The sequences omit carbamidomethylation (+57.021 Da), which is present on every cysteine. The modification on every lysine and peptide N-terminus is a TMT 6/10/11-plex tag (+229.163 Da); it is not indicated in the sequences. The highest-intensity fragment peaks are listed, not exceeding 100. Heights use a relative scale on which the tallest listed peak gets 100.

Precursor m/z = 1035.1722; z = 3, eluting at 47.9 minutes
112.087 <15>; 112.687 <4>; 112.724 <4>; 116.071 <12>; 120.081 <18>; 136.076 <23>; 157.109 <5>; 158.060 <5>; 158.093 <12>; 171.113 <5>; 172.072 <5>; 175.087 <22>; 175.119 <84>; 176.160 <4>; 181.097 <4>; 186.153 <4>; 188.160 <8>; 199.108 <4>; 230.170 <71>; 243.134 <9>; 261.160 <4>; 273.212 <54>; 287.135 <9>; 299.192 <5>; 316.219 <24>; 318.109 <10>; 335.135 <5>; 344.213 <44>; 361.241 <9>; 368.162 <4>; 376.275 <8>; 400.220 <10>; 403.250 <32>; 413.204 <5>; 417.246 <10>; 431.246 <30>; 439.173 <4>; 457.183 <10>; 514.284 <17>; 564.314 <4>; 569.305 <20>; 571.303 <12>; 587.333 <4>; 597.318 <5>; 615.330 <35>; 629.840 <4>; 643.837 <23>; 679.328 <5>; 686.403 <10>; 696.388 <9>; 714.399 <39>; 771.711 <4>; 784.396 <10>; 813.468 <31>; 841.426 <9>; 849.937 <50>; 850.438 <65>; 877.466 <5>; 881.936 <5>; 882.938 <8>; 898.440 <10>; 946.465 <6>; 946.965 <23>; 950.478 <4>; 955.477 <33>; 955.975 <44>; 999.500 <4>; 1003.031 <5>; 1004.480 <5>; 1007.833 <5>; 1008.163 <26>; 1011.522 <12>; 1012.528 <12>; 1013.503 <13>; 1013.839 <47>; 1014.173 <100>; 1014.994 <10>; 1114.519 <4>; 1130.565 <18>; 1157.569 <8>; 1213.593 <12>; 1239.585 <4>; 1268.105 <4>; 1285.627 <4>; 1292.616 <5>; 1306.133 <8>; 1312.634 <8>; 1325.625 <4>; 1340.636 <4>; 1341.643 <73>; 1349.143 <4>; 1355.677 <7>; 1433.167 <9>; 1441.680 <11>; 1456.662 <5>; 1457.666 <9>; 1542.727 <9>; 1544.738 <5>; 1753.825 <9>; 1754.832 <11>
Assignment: NSM[Oxidation]TVVW[Oxidation]DRPTVDGGSEINGYFLER (70%)
Observed mass: 3102.495 Da
Fragment assignments:
175.119 y1
417.246 y3
564.314 y4
784.396 y6
898.440 y7
1011.522 y8
1341.643 y12
1456.662 y13
1753.825 y16
955.477 y17(2+)
344.213 b1
431.246 b2
679.328 b4
877.466 b6
881.936 b13(2+)
157.109 y1-18
158.093 y1-17
287.135 y2-17
400.220 y3-17
946.465 y17-18(2+)
946.965 y17-17(2+)
1004.480 y18-17(2+)
514.284 b3-64
615.330 b4-64
714.399 b5-64
813.468 b6-64
1130.565 b8-64
316.219 a1
403.250 a2
1013.839 prec-64(3+)
335.135 int(NGY)
368.162 int(GYF)
413.204 int(PTVD)
112.087 immonium R-17
120.081 immonium F
136.076 immonium Y
230.170 whole tag
955.975 y17(2+)+i
1012.528 y8+i
1014.173 prec-64(3+)+i
1754.832 y16+i

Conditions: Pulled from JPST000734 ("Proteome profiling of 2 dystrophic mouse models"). The sample comes from Mus musculus. Recorded for this sample: strain: C57BL/6 background; material: tibialis anterior muscle; health: mixed: healthy and Duchenne muscular dystrophy models; time: 80 weeks of age; multiplexed genotypes: wild type, mdx, mdx52 (3 mice each); fraction: IEF fraction 36. Protease: trypsin. Spectra were recorded on Q Exactive using HCD fragmentation.